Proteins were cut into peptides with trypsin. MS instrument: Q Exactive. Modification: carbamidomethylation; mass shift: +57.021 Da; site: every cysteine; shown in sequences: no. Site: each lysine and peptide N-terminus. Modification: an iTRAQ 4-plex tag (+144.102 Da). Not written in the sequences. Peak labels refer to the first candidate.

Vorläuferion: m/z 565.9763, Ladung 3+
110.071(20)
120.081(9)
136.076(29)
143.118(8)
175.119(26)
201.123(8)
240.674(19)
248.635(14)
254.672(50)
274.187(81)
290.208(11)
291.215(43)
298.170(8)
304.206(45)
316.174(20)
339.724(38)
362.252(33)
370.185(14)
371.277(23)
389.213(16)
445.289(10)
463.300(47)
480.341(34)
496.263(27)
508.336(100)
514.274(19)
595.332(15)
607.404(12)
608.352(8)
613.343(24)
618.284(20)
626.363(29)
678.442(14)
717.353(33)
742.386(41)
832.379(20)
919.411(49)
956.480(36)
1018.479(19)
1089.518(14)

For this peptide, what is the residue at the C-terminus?
R (arginine).

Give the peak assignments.
110.071 [immonium H]; 175.119 [y(1)]; 254.672 [b(3)^2+]; 274.187 [y(2)]; 304.206 [b(4)^2+]; 339.724 [b(5)^2+]; 371.277 [b(2)]; 389.213 [y(3)]; 480.341 [a(3)]; 508.336 [b(3)]; 607.404 [b(4)]; 618.284 [y(5)]; 678.442 [b(5)]; 717.353 [y(6)]; 832.379 [y(7)]; 919.411 [y(8)]; 1018.479 [y(9)]; 1089.518 [y(10)]

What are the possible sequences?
{"LLHVAVSDVNDDVR": 0.99}

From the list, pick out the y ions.
y1, y2, y3, y5, y6, y7, y8, y9 and y10.

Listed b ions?
b2, b3, b4 and b5.

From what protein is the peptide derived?
26S proteasome non-ATPase regulatory subunit 1 (Psmd1, Q3TXS7), residues 602 to 615.

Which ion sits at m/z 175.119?
The signal at m/z 175.119 corresponds to y(1), namely the last residue (R), charge 1+.